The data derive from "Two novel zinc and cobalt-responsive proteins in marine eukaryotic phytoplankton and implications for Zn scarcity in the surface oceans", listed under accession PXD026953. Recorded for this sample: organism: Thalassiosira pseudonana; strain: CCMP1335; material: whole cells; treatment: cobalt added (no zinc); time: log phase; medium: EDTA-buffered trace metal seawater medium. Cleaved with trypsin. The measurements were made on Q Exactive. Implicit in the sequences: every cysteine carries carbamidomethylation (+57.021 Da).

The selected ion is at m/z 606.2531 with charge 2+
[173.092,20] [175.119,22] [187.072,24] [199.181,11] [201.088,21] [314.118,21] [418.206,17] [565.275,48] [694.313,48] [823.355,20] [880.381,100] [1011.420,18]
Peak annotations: y8+ (880.381) | y6+ (694.313) | y5+ (565.275) | internal-GE (187.072) | y1+ (175.119) | b3-H2O+ (314.118) | b2+ (201.088) | a2+ (173.092) | y7+ (823.355) | y9+ (1011.420) | y4+ (418.206)
Match: EAMGEEFGGER 99%
Modified residues: none
Elemental formula: C49H74N14O20S
Calculated mass: 1210.4925 Da
Mass error: -0.7 ppm
Explained intensity: 97%
Residues the ladder does not order: E1-A2, G8-E10